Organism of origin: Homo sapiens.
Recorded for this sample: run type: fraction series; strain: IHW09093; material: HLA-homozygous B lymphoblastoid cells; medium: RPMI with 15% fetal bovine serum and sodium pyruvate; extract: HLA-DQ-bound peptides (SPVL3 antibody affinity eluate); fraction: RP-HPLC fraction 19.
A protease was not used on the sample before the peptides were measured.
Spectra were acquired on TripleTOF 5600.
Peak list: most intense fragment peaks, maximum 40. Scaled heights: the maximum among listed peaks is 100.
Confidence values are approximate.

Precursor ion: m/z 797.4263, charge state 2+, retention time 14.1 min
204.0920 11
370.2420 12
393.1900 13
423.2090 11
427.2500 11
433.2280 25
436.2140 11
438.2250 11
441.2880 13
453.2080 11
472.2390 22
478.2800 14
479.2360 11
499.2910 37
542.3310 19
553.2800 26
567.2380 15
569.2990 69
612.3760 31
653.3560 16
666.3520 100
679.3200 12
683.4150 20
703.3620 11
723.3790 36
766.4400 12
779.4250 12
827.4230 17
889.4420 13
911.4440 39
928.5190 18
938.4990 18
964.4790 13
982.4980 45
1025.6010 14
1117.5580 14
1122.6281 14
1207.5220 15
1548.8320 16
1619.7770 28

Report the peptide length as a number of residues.
It contains 16 residues.

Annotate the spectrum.
y5 472.24
y6 +P 569.30
y7 +P 666.35
y8 +G 723.38
y10 +TS 911.44
y11 +A 982.50
b4 499.29
b5 +I 612.38
b6 +A 683.42
b9 +TSG 928.52
b11 +PP 1122.63
y11-H2O 964.48
b8-H2O^2 427.25
int(KQI) 370.24
int(KQIA) 441.29

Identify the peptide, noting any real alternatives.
{"IEKQIATSGPPPEGGL": "99%"}